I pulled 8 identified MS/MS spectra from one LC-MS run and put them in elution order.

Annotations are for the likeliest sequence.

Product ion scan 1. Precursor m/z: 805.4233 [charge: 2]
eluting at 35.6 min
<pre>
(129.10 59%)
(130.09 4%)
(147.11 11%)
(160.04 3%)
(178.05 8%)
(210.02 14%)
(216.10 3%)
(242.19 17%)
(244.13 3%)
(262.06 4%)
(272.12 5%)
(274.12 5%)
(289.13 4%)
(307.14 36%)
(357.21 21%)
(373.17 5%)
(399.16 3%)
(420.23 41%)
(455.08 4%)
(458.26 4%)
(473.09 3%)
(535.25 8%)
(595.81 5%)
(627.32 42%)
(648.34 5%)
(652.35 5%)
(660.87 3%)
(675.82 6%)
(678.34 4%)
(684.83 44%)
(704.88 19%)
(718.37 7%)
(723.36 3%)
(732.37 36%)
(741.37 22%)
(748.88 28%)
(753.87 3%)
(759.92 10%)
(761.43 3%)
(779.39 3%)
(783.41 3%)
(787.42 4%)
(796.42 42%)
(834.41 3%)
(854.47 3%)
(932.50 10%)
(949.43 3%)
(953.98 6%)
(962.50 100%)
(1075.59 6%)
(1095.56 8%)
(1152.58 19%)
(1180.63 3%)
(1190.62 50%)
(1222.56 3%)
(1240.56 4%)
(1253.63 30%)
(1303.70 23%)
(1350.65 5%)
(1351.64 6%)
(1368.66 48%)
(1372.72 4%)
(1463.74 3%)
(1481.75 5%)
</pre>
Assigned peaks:
147.11 y1 +K
307.14 y2 +C[Carbamidomethyl]
420.23 y3 +L
535.25 y4 +D
648.34 y5 +L
932.50 y7 +QR
1095.56 y8 +Y
1152.58 y9 +G
1253.63 y10 +T
627.32 y10^2+
1368.66 y11 +D
684.83 y11^2+
748.88 y12^2+ +K
242.19 b2 +LK
357.21 b3 +D
458.26 b4 +T
678.34 b6 +GY
962.50 b8 +QR
1075.59 b9 +L
1190.62 b10 +D
595.81 b10^2+
1303.70 b11 +L
652.35 b11^2+
1463.74 b12 +C[Carbamidomethyl]
732.37 b12^2+
129.10 y1-H2O
130.09 y1-NH3
289.13 y2-H2O
787.42 y6-NH3
1350.65 y11-H2O
1351.64 y11-NH3
675.82 y11-H2O^2+
723.36 b12-H2O^2+
796.42 precursor-H2O^2+
244.13 internal KD
274.12 internal LC[Carbamidomethyl]
Best match: LKDTGYQRLDLC[Carbamidomethyl]K
Assignment confidence: 99%
Alternative assignments: none
Modifications: carbamidomethylation on C12
Calculated mass: 1608.8294 Da
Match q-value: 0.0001
Order taken from the database: Q7-R8

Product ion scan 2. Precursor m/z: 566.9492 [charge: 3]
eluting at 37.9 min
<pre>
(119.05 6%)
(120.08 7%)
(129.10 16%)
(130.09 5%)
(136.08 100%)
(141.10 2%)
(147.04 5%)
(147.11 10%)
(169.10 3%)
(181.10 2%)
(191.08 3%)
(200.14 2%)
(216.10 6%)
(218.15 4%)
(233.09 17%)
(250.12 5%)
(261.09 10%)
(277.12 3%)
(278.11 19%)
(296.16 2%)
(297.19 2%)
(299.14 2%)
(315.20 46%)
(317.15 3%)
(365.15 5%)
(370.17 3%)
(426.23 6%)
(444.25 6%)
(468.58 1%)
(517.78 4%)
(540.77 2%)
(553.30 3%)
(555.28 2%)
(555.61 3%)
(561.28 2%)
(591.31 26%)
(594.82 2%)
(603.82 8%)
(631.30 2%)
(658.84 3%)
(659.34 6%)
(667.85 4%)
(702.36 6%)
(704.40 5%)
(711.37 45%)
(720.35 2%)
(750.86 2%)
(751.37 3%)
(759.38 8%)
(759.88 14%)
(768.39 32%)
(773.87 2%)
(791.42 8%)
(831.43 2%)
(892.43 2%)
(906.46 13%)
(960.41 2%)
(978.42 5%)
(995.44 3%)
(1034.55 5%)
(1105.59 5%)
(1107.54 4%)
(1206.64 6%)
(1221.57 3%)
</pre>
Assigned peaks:
147.11 y1 +K
218.15 y2 +A
315.20 y3 +P
444.25 y4 +E
591.31 y5 +F
296.16 y5^2+
704.40 y6 +I
791.42 y7 +S
906.46 y8 +D
1034.55 y9 +K
517.78 y9^2+
1105.59 y10 +A
553.30 y10^2+
1206.64 y11 +T
603.82 y11^2+
667.85 y12^2+ +Q
711.37 y13^2+ +S
768.39 y14^2+ +N
278.11 b2 +YN
365.15 b3 +S
995.44 b9
129.10 y1-H2O
130.09 y1-NH3
200.14 y2-H2O
297.19 y3-H2O
426.23 y4-H2O
594.82 y11-H2O^2+
658.84 y12-H2O^2+
659.34 y12-NH3^2+
702.36 y13-H2O^2+
759.38 y14-H2O^2+
759.88 y14-NH3^2+
261.09 b2-NH3
978.42 b9-NH3
250.12 a2
561.28 precursor-NH3^3+
141.10 internal PA-CO
169.10 internal PA
216.10 internal SQ
277.12 internal FE
299.14 internal SQT-H2O
317.15 internal SQT
120.08 immonium F
136.08 immonium Y
Best match: YNSQTAKDSIFEPAK
Assignment confidence: 99%
Alternative assignments: none
Modifications: none
Calculated mass: 1697.8261 Da
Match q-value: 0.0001
Organism: Homo sapiens
Order taken from the database: none

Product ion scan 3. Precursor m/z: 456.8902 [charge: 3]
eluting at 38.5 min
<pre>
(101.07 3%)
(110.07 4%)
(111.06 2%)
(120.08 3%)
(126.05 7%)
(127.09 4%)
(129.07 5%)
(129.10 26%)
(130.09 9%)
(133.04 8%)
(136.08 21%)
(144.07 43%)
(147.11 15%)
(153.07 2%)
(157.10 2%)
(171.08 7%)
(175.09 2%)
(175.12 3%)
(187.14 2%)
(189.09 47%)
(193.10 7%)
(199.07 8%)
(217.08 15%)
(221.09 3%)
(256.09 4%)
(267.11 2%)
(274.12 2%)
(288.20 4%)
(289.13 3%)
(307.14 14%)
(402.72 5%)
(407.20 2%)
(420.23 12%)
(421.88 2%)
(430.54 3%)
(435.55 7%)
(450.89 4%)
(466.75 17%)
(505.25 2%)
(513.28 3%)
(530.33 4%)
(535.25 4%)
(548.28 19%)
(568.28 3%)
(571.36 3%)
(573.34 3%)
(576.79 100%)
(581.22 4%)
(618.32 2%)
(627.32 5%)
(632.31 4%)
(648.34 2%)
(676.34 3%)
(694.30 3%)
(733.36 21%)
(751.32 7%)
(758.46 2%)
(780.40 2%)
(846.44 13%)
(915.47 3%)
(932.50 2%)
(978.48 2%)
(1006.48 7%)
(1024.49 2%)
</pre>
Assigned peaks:
147.11 y1 +K
307.14 y2 +C[Carbamidomethyl]
420.23 y3 +L
535.25 y4 +D
648.34 y5 +L
402.72 y6^2+ +R
932.50 y7 +Q
466.75 y7^2+
548.28 y8^2+ +Y
576.79 y9^2+ +G
627.32 y10^2+ +T
217.08 b2 +DT
129.10 y1-H2O
130.09 y1-NH3
289.13 y2-H2O
915.47 y7-NH3
568.28 y9-NH3^2+
199.07 b2-H2O
256.09 b3-H2O
189.09 a2
450.89 precursor-H2O^3+
193.10 internal GY-CO
221.09 internal GY
505.25 internal GYQR
513.28 internal QRLD
101.07 immonium Q
133.04 immonium C(cam)
136.08 immonium Y
Best match: DTGYQRLDLC[Carbamidomethyl]K
Assignment confidence: 99%
Alternative assignments: none
Modifications: carbamidomethylation on C10
Calculated mass: 1367.6503 Da
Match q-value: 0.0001
Order taken from the database: none

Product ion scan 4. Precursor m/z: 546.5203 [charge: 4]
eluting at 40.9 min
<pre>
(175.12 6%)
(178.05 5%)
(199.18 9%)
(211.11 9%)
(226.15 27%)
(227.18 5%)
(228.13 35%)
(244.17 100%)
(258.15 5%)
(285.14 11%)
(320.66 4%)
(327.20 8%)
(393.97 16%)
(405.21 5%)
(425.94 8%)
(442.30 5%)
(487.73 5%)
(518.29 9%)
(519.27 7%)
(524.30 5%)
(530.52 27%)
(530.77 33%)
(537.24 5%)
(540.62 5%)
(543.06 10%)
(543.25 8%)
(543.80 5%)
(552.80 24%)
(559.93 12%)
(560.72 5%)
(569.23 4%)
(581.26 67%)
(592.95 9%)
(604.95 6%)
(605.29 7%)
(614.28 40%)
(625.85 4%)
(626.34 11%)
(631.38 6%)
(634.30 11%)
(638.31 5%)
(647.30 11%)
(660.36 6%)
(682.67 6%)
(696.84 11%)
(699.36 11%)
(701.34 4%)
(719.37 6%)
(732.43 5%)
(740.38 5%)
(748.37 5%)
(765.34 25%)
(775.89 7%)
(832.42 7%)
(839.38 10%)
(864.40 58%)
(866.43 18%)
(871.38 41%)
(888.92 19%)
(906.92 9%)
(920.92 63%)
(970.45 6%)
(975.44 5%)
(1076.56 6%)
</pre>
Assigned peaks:
244.17 y2 +PK
442.30 y4 +VV
660.36 y11^2+
740.38 y12^2+ +C[Carbamidomethyl]
775.89 y13^2+ +A
682.67 y17^3+
569.23 b9^2+
871.38 b14^2+
581.26 b14^3+
920.92 b15^2+ +V
614.28 b15^3+
970.45 b16^2+ +V
647.30 b16^3+
226.15 y2-H2O
560.72 b9-NH3^2+
530.52 precursor-CH4SO^4+
530.77 precursor-CH4SO^4+ isotope
Best match: HGKYM[Oxidation]AC[Carbamidomethyl]C[Carbamidomethyl]LLYRGDVVPK
Assignment confidence: 90%
Alternative assignments: none
Modifications: oxidation on M5, carbamidomethylation on C7 and carbamidomethylation on C8
Calculated mass: 2182.0486 Da
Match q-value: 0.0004
Order taken from the database: G2-M5, C8-L9, L10-D14, P17-K18

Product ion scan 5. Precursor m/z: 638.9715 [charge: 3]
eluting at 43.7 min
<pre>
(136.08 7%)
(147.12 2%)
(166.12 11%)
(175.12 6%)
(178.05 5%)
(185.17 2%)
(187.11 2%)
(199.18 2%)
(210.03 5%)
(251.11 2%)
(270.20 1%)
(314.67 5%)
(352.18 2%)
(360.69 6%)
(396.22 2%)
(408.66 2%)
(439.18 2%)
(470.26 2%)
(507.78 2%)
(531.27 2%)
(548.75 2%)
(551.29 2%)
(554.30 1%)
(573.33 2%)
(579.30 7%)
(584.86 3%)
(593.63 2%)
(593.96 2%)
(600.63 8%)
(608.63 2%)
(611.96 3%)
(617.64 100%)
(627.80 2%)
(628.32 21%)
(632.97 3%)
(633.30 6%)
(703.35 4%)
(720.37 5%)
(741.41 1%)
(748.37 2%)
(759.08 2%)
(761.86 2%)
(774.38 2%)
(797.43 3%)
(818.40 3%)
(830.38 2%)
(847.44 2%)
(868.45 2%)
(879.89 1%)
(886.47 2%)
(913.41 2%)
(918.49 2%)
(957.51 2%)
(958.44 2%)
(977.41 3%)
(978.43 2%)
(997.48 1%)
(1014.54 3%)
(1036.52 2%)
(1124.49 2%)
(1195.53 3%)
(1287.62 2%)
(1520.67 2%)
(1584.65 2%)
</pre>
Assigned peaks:
175.12 y1 +R
166.12 y2^2+ +R
720.37 y5 +PYE
360.69 y5^2+
396.22 y6^2+ +A
627.80 y10^2+
600.63 y14^3+
977.41 b8
1124.49 b9 +F
1195.53 b10 +A
1584.65 b13 +PYE
703.35 y5-NH3
352.18 y5-NH3^2+
774.38 y6-NH3
761.86 y12-NH3^2+
818.40 y13-NH3^2+
913.41 b8-CH4SO
617.64 precursor-CH4SO^3+
632.97 precursor-H2O^3+
633.30 precursor-NH3^3+
136.08 immonium Y
Best match: DM[Oxidation]IREVC[Carbamidomethyl]GFAPYERR
Assignment confidence: 90%
Alternative assignments: none
Modifications: oxidation on M2 and carbamidomethylation on C7
Calculated mass: 1913.8876 Da
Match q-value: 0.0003
Organism: Homo sapiens
Order taken from the database: M2-E5, V6-G8, P11-E13

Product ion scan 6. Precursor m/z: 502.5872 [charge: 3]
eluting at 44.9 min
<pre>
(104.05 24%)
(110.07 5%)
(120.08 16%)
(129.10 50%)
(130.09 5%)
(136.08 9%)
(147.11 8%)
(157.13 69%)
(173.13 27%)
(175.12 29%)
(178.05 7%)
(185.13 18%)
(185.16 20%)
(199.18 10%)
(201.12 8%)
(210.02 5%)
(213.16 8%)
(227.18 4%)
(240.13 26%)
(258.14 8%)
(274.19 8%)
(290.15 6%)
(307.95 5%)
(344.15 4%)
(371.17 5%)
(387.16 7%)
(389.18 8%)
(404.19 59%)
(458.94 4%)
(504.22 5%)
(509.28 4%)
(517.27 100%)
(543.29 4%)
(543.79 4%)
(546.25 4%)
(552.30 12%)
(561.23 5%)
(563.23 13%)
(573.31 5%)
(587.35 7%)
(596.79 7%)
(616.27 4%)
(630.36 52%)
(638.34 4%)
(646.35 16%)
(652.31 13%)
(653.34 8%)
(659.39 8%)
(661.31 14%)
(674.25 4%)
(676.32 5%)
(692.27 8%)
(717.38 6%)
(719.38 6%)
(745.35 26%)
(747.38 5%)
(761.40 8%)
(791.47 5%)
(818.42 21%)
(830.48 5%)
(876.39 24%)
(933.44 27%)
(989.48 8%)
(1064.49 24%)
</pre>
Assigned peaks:
147.11 y1 +K
404.19 y3 +C[Carbamidomethyl]P
517.27 y4 +L
630.36 y5 +I
717.38 y6 +S
876.39 b8
989.48 b9 +I
129.10 y1-H2O
130.09 y1-NH3
387.16 y3-NH3
Best match: STVQVC[Carbamidomethyl]NSILC[Carbamidomethyl]PK
Assignment confidence: 90%
Alternative assignments: none
Modifications: carbamidomethylation on C6 and carbamidomethylation on C11
Calculated mass: 1504.7378 Da
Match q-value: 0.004
Organism: Homo sapiens
Order taken from the database: S1-N7, C11-P12

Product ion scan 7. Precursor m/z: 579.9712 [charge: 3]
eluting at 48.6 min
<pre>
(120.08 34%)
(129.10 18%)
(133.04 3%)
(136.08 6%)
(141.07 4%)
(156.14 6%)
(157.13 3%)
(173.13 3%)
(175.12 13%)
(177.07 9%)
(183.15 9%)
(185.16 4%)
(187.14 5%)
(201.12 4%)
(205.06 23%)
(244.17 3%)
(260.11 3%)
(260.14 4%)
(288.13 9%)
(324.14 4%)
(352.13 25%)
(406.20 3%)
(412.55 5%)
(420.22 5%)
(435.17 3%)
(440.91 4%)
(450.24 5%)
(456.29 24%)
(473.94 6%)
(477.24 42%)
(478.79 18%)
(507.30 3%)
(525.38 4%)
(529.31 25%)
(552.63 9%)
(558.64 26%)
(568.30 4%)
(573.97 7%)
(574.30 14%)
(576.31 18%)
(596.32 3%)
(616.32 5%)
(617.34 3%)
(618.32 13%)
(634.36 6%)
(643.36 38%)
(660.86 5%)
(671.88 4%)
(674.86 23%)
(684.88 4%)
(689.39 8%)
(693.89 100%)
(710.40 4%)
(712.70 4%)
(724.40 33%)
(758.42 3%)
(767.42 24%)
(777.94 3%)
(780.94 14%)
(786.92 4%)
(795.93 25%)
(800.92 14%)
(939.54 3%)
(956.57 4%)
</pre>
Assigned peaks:
175.12 y1 +R
956.57 y9
478.79 y9^2+
529.31 y10^2+ +T
643.36 y12^2+ +EV
693.89 y13^2+ +T
767.42 y14^2+ +F
795.93 y15^2+ +G
205.06 b2 +M[Oxidation]G
352.13 b3 +F
939.54 y9-NH3
634.36 y12-H2O^2+
684.88 y13-H2O^2+
758.42 y14-H2O^2+
786.92 y15-H2O^2+
141.07 b2-CH4SO
288.13 b3-CH4SO
435.17 b4-H2O
177.07 a2
324.14 a3
558.64 precursor-CH4SO^3+
573.97 precursor-H2O^3+
574.30 precursor-NH3^3+
173.13 internal VT-CO
201.12 internal VT
120.08 immonium F
Best match: M[Oxidation]GFTEVTPVTGASLRR
Assignment confidence: 90%
Alternative assignments: none
Modifications: oxidation on M1
Calculated mass: 1736.8880 Da
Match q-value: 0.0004
Organism: Homo sapiens
Order taken from the database: E5-V6, P8-R15

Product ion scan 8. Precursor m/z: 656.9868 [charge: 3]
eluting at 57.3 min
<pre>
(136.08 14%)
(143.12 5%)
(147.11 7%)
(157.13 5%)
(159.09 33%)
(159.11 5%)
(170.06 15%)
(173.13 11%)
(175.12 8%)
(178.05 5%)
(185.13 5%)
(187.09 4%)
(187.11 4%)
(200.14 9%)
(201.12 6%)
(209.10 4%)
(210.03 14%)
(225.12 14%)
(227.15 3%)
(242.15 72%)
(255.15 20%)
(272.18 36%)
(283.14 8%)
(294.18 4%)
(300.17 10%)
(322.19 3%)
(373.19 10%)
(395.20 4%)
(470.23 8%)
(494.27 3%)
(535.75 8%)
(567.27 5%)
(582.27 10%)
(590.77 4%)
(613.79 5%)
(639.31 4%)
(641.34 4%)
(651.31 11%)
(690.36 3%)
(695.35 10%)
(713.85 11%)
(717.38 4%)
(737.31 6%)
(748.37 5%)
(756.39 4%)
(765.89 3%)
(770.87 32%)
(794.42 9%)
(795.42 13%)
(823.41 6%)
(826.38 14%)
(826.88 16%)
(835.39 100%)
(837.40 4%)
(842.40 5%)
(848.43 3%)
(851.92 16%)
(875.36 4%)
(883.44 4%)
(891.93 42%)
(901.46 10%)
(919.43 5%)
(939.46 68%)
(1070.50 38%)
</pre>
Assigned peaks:
175.12 y1 +R
395.20 y3 +YG
494.27 y4 +V
641.34 y5 +F
795.42 y7 +GP
613.79 y10^2+ +C[Carbamidomethyl]RD
713.85 y12^2+ +IS
770.87 y13^2+ +N
835.39 y14^2+ +E
891.93 y15^2+ +L
300.17 b2 +WL
826.38 y14-H2O^2+
826.88 y14-NH3^2+
639.31 b5-NH3
272.18 a2
651.31 precursor-NH3^3+
173.13 internal IS-CO
201.12 internal IS
136.08 immonium Y
159.09 immonium W
Best match: WLENISC[Carbamidomethyl]RDGPFVYGR
Assignment confidence: 99%
Alternative assignments: none
Modifications: carbamidomethylation on C7
Calculated mass: 1967.9312 Da
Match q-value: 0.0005
Organism: Homo sapiens
Order taken from the database: I5-S6, C7-D9, G10-P11, Y14-G15

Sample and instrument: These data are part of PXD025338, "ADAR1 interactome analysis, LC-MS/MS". Organism: Homo sapiens. Experimental condition: strain: HEK-293T; material: cells. Digestion protease: trypsin. Mass spectrometer Q Exactive, fragmentation HCD.